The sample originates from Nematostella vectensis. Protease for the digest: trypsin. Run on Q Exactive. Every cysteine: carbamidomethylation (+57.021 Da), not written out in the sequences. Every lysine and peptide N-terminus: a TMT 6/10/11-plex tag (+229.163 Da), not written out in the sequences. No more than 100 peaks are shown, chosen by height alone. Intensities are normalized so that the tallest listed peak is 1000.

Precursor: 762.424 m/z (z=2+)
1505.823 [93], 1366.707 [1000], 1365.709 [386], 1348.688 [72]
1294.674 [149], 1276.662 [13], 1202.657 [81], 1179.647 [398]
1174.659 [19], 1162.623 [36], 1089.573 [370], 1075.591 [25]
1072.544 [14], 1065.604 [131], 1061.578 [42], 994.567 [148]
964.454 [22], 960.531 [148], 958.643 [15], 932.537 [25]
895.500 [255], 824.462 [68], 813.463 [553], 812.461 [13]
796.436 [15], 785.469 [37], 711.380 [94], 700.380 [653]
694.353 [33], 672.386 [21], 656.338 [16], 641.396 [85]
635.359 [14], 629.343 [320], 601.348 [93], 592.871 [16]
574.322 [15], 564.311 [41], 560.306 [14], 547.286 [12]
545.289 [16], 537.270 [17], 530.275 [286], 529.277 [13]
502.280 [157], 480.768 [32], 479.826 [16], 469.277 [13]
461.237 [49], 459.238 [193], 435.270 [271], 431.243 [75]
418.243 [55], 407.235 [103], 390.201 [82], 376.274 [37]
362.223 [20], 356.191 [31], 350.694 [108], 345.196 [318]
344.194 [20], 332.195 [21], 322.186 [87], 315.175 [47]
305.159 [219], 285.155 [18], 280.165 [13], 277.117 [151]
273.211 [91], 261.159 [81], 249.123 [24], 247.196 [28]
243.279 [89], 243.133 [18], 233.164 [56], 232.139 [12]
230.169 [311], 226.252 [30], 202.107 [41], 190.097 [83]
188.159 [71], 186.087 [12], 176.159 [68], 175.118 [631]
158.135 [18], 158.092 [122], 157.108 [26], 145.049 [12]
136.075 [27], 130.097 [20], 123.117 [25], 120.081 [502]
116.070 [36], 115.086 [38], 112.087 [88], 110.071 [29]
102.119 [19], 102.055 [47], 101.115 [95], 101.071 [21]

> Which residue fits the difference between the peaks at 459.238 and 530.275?
The peaks are 71.037 apart, matching alanine (A) with residue mass 71.037.

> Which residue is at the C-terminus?
The residue is arginine (R).

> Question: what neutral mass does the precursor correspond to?
The expression (m/z − 1.00728) × 2 evaluates to 1522.833 Da.

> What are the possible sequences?
DNAVAIFEIFR (confidence 0.99)

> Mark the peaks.
- immonium E, 102.055
- immonium R-NH3, 112.087
- immonium F, 120.081
- y(1)-H2O, 157.108
- y(1)-NH3, 158.092
- y(1), 175.118
- internal NA, 186.087
- cleaved tag, 230.169
- internal IF-CO, 233.164
- internal EI, 243.133
- internal FE-CO, 249.123
- internal IF, 261.159
- internal FE, 277.117
- internal NAV, 285.155
- y(2)-NH3, 305.159
- y(2), 322.186
- internal AIF, 332.195
- b(1), 345.196
- y(5)++, 356.191
- internal IFE, 390.201
- y(3)-NH3, 418.243
- a(2), 431.243
- y(3), 435.270
- b(2), 459.238
- internal AIFE, 461.237
- a(3), 502.280
- b(3), 530.275
- internal FEIF, 537.270
- y(4)-NH3, 547.286
- y(4), 564.311
- a(4), 601.348
- b(4), 629.343
- a(5), 672.386
- y(5)-NH3, 694.353
- b(5), 700.380
- y(5), 711.380
- a(6), 785.469
- b(6)-NH3, 796.436
- b(6), 813.463
- y(6), 824.462
- y(7), 895.500
- a(7), 932.537
- b(7), 960.531
- y(8), 994.567
- a(8), 1061.578
- y(9), 1065.604
- b(8)-NH3, 1072.544
- b(8), 1089.573
- y(10)-NH3, 1162.623
- a(9), 1174.659
- y(10), 1179.647
- b(9), 1202.657

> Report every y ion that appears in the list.
y1, y2, y3, y4, y5, y6, y7, y8, y9 and y10.